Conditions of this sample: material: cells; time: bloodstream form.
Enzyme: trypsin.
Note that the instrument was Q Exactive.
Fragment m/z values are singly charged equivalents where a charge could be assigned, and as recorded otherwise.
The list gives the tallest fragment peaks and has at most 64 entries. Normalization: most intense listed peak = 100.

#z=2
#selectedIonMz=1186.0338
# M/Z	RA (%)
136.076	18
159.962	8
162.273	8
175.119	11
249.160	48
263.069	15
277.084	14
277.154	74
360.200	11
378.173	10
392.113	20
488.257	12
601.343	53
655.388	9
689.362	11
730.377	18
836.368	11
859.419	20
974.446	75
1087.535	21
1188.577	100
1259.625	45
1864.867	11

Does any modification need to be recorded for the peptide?
Yes; oxidation on M5.

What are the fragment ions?
175.119 is y1, 360.200 is y3, 488.257 is y4, 601.343 is y5, 730.377 is y6, 859.419 is y7, 974.446 is y8, 1087.535 is y9, 1188.577 is y10, 1259.625 is y11, 277.154 is b2, 249.160 is a2, 263.069 is int. DM(+15.99), 277.084 is int. M(+15.99)E, 392.113 is int. DM(+15.99)E, 136.076 is imm. Y

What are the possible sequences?
- IYVDM(+15.99)EDTEATLDEELQNAR - 99%

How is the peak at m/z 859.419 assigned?
m/z 859.419 represents y7, namely the last 7 residues (EELQNAR), charge 1+.

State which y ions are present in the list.
y1, y3, y4, y5, y6, y7, y8, y9, y10 and y11.

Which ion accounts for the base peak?
Assignment for m/z 1188.577: y10, i.e. the last 10 residues (TLDEELQNAR), charge 1+.

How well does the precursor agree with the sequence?
The calculated m/z is 1186.0339, so the error is -0.1 ppm.